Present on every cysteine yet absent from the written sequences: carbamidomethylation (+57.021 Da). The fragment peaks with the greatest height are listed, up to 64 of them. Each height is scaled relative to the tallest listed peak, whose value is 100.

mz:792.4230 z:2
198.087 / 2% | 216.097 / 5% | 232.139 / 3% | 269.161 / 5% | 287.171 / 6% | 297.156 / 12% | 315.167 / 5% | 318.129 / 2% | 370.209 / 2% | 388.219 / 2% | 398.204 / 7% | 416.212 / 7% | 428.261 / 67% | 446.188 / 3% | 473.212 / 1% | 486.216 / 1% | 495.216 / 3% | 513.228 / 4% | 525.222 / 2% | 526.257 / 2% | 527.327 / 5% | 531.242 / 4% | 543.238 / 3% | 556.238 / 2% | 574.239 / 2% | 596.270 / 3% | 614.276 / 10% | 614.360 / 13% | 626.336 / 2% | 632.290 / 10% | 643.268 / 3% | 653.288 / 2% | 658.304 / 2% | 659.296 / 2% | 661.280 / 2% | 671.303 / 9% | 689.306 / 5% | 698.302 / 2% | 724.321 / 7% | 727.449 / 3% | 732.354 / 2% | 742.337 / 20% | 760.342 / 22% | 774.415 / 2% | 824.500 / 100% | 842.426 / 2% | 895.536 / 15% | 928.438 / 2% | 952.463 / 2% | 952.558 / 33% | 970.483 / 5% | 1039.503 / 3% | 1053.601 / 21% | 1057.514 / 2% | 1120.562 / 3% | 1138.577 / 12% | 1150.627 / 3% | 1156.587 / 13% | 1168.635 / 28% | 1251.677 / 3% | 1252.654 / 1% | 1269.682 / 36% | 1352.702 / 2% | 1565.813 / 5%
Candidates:
#1 GASVTDTGAPISVPVGR [firm, 99%]
Modifications: none; Chemical formula: C67H114N20O24; Calculated monoisotopic mass: 1582.8315 Da; Precursor mass error: -0.0 ppm; Explained intensity: 89%; Bonds covered: 12 of 16; Stretches of unproven order: G1-S3, P14-V15, G16-R17
Labelled peaks:
* 198.087 = b(3)-H2O
* 216.097 = b(3)
* 232.139 = y(2)
* 287.171 = a(4)
* 297.156 = b(4)-H2O
* 315.167 = b(4)
* 318.129 = int(TDT)
* 388.219 = a(5)
* 398.204 = b(5)-H2O
* 416.212 = b(5)
* 428.261 = y(4)
* 513.228 = b(6)-H2O
* 527.327 = y(5)
* 531.242 = b(6)
* 614.276 = b(7)-H2O
* 614.360 = y(6)
* 626.336 = y(13)-H2O++
* 632.290 = b(7)
* 671.303 = b(8)-H2O
* 689.306 = b(8)
* 727.449 = y(7)
* 732.354 = a(9)
* 742.337 = b(9)-H2O
* 760.342 = b(9)
* 824.500 = y(8)
* 895.536 = y(9)
* 952.463 = b(11)-H2O
* 952.558 = y(10)
* 970.483 = b(11)
* 1039.503 = b(12)-H2O
* 1053.601 = y(11)
* 1057.514 = b(12)
* 1138.577 = b(13)-H2O
* 1150.627 = y(12)-H2O
* 1156.587 = b(13)
* 1168.635 = y(12)
* 1251.677 = y(13)-H2O
* 1252.654 = y(13)-NH3
* 1269.682 = y(13)
* 1352.702 = b(15)

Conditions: Recorded for this sample: organism: Schwanniomyces etchellsii; strain: CECT 11406; material: yeast cells. The digestion used trypsin. Measurements were performed with TripleTOF 6600+ as the instrument.